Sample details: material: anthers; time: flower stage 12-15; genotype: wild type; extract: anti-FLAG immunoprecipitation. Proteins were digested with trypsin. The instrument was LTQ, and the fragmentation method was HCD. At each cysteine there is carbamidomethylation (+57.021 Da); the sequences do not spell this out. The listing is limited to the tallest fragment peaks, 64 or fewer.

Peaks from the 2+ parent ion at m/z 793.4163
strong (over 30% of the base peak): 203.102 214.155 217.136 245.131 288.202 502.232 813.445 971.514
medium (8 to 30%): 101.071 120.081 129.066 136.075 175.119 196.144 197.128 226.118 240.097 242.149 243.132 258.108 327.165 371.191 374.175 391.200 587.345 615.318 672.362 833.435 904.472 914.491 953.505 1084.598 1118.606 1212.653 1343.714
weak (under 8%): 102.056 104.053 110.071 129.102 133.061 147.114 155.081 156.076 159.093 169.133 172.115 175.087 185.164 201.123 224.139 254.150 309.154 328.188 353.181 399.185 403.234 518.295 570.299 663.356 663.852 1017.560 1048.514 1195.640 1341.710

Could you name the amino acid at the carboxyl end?
R, that is, arginine.

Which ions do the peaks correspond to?
y9 at 971.514 | y7 at 813.445 | a2 at 217.136 | y2 at 288.202 | b2 at 245.131 | b4 at 502.232 | y10 at 1084.598 | internal EQ at 258.108 | b3 at 374.175 | internal LEQ at 371.191 | y1 at 175.119 | internal EQ-H2O at 240.097 | y8 at 914.491 | y5 at 587.345 | b5 at 615.318 | y9-H2O at 953.505 | internal LE at 243.132 | Imm-Q at 101.071 | y11 at 1212.653 | internal LEQ-H2O at 353.181 | Imm-M at 104.053 | y12 at 1341.710 | y11-NH3 at 1195.640 | Imm-E at 102.056 | internal TPEA at 399.185

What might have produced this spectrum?
1. MLEQIGTPEALDLR (confidence 0.99)
Probably co-isolated: QIPQTLASIDTLER [z=2] - b2 at 242.149 | y4 at 518.295 | y7 at 833.435 | y8 at 904.472 | y9 at 1017.560 | y10 at 1118.606 | y12 at 1343.714